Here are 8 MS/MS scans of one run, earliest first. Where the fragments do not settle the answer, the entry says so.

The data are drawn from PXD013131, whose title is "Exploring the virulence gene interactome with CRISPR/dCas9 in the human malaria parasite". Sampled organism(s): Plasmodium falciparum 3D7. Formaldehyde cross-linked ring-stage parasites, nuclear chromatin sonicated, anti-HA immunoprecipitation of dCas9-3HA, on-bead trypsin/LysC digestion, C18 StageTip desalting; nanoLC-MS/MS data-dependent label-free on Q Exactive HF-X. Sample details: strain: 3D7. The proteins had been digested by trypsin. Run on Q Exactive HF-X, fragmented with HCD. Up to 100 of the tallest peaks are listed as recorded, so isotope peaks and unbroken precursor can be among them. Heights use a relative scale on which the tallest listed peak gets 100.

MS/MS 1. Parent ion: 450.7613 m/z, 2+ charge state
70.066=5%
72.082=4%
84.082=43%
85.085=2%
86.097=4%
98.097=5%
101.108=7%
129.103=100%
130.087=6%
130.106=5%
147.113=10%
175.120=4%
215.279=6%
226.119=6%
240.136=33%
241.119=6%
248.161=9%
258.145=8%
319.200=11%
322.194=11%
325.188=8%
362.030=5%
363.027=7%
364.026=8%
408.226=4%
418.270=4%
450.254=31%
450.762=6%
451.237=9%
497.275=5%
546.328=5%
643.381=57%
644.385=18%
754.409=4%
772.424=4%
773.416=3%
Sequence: KEPGAVTAK (probable, 95%)
Chemical formula: C39H69N11O13
Calculated monoisotopic mass: 899.5076 Da
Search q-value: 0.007
Fragment assignments:
- 70.066: imm P
- 72.082: imm V
- 84.082: imm K-NH3
- 85.085: imm K-NH3 M+1
- 101.108: a1
- 129.103: y1-H2O
- 130.087: y1-NH3
- 130.106: y1-H2O M+1
- 147.113: y1
- 226.119: int(PGA)
- 240.136: b2-H2O
- 241.119: b2-NH3
- 258.145: b2
- 319.200: y3
- 322.194: y7++
- 325.188: int(PGAV)
- 418.270: y4
- 450.762: prec++
- 497.275: int(PGAVTA)
- 546.328: y6
- 643.381: y7
- 644.385: y7 M+1
- 754.409: b8
- 772.424: y8

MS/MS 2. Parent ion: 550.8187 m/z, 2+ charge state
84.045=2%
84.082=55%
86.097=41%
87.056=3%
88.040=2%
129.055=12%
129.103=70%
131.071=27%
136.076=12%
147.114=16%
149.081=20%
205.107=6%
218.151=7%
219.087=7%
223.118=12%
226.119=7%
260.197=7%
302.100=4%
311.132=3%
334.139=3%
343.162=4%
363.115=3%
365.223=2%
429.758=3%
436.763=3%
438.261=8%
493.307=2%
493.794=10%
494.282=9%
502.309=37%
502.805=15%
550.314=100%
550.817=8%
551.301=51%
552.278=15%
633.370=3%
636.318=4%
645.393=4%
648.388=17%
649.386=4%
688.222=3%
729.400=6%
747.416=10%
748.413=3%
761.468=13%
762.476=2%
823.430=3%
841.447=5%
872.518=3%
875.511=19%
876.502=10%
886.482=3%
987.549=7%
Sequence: IDNLQKEIK (probable, 90%)
Chemical formula: C48H85N13O16
Calculated monoisotopic mass: 1099.6237 Da
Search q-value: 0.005
Fragment assignments:
- 84.045: imm E-H2O
- 84.082: imm K-NH3
- 86.097: imm L/I
- 87.056: imm N
- 88.040: imm D
- 129.103: y1-H2O
- 147.114: y1
- 260.197: y2
- 343.162: b3
- 436.763: y7++
- 494.282: y8++
- 550.817: prec++
- 645.393: y5
- 823.430: b7-H2O
- 841.447: b7
- 872.518: y7
- 987.549: y8

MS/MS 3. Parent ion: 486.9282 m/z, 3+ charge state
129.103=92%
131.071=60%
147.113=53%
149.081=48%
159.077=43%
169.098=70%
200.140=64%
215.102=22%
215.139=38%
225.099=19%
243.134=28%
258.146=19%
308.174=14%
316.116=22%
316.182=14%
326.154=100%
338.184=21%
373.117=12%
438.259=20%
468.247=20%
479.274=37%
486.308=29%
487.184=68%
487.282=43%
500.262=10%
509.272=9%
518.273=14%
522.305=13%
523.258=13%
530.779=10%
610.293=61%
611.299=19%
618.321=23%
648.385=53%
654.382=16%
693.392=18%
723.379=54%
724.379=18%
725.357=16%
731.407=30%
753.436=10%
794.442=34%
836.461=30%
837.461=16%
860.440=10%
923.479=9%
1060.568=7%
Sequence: unidentified

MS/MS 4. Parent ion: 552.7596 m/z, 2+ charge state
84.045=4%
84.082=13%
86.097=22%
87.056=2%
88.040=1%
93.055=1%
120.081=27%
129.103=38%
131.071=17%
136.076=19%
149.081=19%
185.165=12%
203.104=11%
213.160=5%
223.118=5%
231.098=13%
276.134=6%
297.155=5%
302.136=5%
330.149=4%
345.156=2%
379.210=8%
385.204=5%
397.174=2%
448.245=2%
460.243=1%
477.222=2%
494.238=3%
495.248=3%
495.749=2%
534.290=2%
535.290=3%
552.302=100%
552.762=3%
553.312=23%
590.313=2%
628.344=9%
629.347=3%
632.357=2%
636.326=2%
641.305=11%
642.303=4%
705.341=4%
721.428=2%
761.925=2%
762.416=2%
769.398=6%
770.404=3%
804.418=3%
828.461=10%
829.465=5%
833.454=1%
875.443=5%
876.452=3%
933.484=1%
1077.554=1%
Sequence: DGYKFDGFR (probable, 90%)
Chemical formula: C51H69N13O15
Calculated monoisotopic mass: 1103.5036 Da
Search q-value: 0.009
Fragment assignments:
- 84.082: imm K-NH3
- 88.040: a1
- 120.081: imm F
- 136.076: imm Y
- 379.210: y3
- 385.204: y6++
- 494.238: y4
- 495.248: y8++
- 495.749: y8++ M+1
- 552.762: prec++
- 641.305: y5
- 642.303: y5 M+1
- 769.398: y6
- 770.404: y6 M+1

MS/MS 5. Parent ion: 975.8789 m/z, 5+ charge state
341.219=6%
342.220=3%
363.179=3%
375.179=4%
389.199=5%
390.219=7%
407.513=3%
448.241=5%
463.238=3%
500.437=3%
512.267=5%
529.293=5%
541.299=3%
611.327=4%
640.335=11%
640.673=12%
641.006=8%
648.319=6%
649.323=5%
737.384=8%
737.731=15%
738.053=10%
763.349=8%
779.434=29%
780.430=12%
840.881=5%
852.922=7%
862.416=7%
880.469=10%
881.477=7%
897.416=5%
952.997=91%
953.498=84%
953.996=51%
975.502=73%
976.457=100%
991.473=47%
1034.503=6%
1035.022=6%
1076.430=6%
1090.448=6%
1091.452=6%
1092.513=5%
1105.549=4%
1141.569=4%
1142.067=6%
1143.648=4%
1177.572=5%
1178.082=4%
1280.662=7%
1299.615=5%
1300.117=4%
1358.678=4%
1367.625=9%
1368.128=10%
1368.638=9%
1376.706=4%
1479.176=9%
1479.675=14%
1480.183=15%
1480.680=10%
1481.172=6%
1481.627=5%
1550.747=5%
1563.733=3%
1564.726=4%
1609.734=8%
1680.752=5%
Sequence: not identified

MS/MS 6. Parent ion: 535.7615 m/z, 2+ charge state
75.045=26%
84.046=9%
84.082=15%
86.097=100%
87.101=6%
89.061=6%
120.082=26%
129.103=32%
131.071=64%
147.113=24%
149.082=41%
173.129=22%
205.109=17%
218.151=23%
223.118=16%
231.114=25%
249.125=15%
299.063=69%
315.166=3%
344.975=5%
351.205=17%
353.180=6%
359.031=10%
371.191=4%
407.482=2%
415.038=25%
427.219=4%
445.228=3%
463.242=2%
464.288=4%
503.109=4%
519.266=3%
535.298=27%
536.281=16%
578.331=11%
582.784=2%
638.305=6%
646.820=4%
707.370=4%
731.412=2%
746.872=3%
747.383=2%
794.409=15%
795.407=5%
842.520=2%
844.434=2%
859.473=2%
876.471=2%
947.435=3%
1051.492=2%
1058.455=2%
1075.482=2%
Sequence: EFSENIGFK (probable, 95%)
Chemical formula: C49H71N11O16
Calculated monoisotopic mass: 1069.5080 Da
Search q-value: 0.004
Fragment assignments:
- 84.046: imm E-H2O
- 84.082: imm K-NH3
- 86.097: imm L/I
- 87.101: imm L/I M+1
- 120.082: imm F
- 129.103: y1-H2O
- 147.113: y1
- 249.125: a2
- 351.205: y3
- 464.288: y4
- 578.331: y5
- 707.370: y6
- 794.409: y7
- 795.407: y7 M+1

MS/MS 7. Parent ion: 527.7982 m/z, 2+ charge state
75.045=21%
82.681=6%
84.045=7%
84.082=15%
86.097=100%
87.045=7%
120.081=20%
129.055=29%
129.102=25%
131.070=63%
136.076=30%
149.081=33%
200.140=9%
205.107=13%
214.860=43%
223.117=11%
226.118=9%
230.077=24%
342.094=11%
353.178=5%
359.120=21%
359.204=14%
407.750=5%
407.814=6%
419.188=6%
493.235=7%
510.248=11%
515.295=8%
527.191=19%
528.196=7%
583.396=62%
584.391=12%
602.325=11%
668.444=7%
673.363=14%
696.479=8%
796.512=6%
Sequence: DNELPVLVR (possible, 55%)
Fragment assignments:
- 84.045: imm E-H2O
- 86.097: imm L/I
- 230.077: b2
- 342.094: b3-NH3
- 359.120: b3
- 583.396: y5
- 696.479: y6

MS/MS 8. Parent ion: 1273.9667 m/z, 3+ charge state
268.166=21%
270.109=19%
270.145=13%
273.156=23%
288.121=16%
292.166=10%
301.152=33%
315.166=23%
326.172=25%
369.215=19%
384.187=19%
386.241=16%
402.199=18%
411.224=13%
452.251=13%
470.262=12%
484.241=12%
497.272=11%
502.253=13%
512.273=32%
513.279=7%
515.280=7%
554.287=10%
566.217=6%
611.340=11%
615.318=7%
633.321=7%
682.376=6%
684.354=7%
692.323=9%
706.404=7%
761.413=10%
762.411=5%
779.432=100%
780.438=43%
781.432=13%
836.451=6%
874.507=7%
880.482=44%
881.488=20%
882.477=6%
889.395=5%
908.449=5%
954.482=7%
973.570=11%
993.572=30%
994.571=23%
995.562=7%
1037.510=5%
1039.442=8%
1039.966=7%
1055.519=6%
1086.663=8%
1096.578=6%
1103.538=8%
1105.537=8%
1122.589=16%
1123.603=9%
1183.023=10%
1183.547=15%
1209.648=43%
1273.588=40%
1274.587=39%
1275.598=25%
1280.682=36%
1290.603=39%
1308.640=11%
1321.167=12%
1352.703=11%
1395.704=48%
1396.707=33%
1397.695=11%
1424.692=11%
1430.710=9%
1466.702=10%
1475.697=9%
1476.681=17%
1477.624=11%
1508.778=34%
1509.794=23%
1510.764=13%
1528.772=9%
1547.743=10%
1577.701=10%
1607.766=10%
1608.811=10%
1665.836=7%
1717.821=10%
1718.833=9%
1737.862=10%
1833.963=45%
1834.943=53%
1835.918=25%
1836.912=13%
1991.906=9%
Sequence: unidentified